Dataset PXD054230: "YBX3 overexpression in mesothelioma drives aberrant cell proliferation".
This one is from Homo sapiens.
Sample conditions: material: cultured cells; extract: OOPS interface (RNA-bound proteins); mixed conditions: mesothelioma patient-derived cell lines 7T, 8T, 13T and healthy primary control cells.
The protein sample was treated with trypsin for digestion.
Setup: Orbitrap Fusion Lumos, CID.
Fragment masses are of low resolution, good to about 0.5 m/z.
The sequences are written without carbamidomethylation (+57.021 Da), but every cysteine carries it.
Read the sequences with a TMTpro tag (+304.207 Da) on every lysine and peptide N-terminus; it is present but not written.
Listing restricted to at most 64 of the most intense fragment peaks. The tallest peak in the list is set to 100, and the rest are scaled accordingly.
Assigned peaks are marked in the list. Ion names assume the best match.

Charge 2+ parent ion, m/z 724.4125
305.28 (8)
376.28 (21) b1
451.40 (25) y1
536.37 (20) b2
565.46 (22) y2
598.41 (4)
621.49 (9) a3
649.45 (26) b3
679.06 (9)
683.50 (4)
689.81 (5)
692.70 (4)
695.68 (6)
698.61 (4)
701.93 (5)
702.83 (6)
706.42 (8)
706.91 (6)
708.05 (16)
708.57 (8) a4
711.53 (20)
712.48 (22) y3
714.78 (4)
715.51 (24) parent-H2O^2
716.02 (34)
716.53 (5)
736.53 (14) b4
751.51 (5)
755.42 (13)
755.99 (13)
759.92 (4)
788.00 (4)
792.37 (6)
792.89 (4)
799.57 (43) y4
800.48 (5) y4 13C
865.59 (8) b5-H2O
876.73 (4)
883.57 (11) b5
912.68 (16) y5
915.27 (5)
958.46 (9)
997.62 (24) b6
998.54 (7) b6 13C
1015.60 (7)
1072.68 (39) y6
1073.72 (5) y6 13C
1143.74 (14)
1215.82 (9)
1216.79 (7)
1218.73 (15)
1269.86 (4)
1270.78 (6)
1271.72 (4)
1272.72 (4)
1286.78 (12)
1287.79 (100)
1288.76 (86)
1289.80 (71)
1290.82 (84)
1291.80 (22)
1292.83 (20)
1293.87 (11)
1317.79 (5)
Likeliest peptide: ACISFNK, probability 99%
Modifications: only the fixed ones; Formula: C52[13C]14H108N12[15N]4O17S; Bond coverage: 6 of 6; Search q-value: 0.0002; Taxon: Homo sapiens; Observed mass: 1446.810 Da; Order not fixed by the main ion series: none